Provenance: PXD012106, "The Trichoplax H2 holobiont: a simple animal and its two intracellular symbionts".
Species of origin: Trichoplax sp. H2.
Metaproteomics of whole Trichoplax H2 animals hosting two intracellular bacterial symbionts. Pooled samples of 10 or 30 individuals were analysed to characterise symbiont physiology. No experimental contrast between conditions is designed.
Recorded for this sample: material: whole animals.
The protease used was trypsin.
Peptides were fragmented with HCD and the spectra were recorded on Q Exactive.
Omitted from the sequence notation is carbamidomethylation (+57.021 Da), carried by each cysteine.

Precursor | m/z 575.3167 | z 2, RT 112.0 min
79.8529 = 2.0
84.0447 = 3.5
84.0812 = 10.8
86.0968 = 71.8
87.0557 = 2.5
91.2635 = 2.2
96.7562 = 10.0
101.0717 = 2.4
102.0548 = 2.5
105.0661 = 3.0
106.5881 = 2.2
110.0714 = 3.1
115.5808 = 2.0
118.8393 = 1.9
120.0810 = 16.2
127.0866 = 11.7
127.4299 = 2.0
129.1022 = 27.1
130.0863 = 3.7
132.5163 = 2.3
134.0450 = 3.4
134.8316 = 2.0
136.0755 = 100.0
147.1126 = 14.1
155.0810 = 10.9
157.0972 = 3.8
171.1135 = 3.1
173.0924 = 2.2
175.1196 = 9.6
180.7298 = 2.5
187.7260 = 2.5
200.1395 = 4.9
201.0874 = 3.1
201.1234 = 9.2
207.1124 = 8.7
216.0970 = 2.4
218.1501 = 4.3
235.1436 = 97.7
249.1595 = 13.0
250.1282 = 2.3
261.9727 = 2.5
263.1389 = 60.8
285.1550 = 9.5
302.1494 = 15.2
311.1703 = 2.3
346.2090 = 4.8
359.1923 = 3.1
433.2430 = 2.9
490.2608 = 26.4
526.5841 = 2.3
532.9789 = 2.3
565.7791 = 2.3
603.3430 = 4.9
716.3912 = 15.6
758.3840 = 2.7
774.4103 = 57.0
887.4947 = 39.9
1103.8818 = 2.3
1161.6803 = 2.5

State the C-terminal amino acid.
Lysine, K.

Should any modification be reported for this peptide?
The answer is no.

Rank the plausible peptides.
VYIGNLGSGAAK (confidence 99%)

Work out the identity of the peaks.
y1 at 147.11; y2 at 218.15; y4 at 346.21; y6 at 490.26; y7 at 603.34; y9 at 774.41; y10 at 887.49; b2 at 263.14; b4 at 433.24; y1-18 at 129.10; y1-17 at 130.09; y2-18 at 200.14; y2-17 at 201.12; a2 at 235.14; int IG at 171.11; int SGA at 216.10; int IGN at 285.16; immonium K-17 at 84.08; immonium L/I at 86.10; immonium N at 87.06; immonium Y at 136.08